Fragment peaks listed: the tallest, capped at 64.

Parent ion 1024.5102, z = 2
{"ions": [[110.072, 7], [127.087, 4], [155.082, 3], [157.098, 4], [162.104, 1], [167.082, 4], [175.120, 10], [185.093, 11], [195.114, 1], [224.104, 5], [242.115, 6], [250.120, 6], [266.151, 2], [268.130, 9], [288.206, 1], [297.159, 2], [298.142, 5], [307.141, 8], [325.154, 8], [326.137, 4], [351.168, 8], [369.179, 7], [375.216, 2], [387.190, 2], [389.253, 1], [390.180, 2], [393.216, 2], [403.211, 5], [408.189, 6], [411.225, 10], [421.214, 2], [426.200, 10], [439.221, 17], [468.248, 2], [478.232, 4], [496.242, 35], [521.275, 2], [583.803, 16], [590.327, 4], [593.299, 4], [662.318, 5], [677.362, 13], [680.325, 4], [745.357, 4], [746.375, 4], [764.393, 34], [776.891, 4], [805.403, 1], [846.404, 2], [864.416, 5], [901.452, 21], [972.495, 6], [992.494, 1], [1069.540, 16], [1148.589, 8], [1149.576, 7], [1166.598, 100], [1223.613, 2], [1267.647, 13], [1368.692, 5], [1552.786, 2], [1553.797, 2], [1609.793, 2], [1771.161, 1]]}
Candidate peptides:
* (-17.03)-QDVLGPSTTPPAHSSSNTIR, 99%
Formula: C86H138N26O32
Theoretical neutral mass: 2046.9970 Da
Share of listed intensity explained: 83%
Cleavages seen: 16 of 19
Protein match: Spindle assembly abnormal protein 6 homolog (SASS6, Q6UVJ0)
Residues: 487-506
Species: Homo sapiens
Residues whose order the peaks leave open: Q1-V3, S16-N17
Annotated peaks:
110.072,imm H
127.087,internal-GP-CO
155.082,internal-GP
157.098,internal-PS-CO
167.082,internal-PS-H2O
175.120,y1
185.093,internal-PS
195.114,internal-PP
224.104,internal-GPS-H2O
242.115,internal-GPS
266.151,internal-PPA
288.206,y2
298.142,a3
326.137,b3
387.190,internal-PSTT
389.253,y3
403.211,internal-PPAH
411.225,a4
421.214,b4-H2O
439.221,b4
468.248,a5
478.232,b5-H2O
496.242,b5
583.803,y11(2+)
590.327,y5
593.299,b6
662.318,b7-H2O
677.362,y6
680.325,b7
746.375,y7-H2O
764.393,y7
776.891,y15(2+)
805.403,y16(2+)
864.416,b9-H2O
901.452,y8
972.495,y9
1069.540,y10
1148.589,y11-H2O
1149.576,y11-NH3
1166.598,y11
1267.647,y12
1368.692,y13
1552.786,y15
1553.797,y15 iso1
1609.793,y16

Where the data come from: Taxon: Homo sapiens. The peptides result from digestion with trypsin. MS/MS fragmentation: HCD.